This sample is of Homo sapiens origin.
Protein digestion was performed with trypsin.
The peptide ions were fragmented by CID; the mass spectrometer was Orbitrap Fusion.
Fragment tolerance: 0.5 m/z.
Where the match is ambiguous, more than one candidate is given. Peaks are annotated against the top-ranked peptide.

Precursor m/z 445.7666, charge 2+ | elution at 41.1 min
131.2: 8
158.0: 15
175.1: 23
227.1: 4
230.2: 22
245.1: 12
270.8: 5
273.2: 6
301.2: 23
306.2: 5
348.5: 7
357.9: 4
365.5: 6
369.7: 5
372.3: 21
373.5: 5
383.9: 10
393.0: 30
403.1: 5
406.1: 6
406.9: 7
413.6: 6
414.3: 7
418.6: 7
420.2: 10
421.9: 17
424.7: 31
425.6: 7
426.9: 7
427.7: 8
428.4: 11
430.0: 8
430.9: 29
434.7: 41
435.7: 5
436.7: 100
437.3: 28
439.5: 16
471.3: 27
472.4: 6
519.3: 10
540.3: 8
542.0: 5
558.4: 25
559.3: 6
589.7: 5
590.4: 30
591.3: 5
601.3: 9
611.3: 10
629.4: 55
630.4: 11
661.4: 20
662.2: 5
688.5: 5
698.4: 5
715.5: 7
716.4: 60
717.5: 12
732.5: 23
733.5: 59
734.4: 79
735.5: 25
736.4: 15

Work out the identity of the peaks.
175.1 (y1), 420.2 (y4), 519.3 (y5), 590.4 (y6), 301.2 (b1), 372.3 (b2), 471.3 (b3), 558.4 (b4), 629.4 (b5), 716.4 (b6), 403.1 (y4-NH3), 540.3 (b4-H2O), 611.3 (b5-H2O), 698.4 (b6-H2O), 273.2 (a1), 436.7 (prec-H2O++), 373.5 (b2 13C), 472.4 (b3 13C), 559.3 (b4 13C), 591.3 (y6 13C), 630.4 (b5 13C), 717.5 (b6 13C)

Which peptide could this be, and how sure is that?
* [TMT6plex]-AAVSASR (0.99)

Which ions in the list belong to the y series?
y1, y4, y5 and y6.

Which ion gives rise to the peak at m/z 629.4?
The ion observed at m/z 629.4 is b5. It represents the first 5 residues (AAVSA), charge 1+.

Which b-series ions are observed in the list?
b1, b2, b3, b4, b5 and b6.

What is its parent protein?
ATP-dependent RNA helicase DHX29 (DHX29, Q7Z478), residues 18 to 24.